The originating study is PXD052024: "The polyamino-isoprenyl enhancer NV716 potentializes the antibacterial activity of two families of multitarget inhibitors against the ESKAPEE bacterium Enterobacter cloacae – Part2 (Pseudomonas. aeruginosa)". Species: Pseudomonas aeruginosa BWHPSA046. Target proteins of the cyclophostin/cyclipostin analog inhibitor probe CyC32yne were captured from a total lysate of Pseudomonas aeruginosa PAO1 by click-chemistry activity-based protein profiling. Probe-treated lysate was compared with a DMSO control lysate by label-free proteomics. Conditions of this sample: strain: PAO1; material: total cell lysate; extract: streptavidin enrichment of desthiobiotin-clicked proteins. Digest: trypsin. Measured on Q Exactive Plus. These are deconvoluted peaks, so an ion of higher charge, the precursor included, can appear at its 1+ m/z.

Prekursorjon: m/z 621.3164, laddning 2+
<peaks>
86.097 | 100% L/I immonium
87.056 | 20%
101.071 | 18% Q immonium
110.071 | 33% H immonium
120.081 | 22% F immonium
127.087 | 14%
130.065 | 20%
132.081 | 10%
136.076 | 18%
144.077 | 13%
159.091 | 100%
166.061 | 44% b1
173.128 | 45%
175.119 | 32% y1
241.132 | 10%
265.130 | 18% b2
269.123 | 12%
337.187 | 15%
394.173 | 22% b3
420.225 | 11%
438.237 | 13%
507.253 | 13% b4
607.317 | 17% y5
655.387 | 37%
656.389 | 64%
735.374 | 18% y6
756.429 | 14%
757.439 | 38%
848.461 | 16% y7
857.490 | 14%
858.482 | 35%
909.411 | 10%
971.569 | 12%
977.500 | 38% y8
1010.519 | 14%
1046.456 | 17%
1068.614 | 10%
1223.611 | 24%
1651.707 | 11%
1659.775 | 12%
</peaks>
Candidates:
  [Formyl]-HVEIQVFADR	85%
Modifications: formylation on the N-terminus; Calculated mass: 1240.6200 Da; Precursor mass error: -1.4 ppm; Intensity explained: 39%; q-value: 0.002; Precursor neutral mass: 1240.618 Da; Stretches of unproven order: V6-D9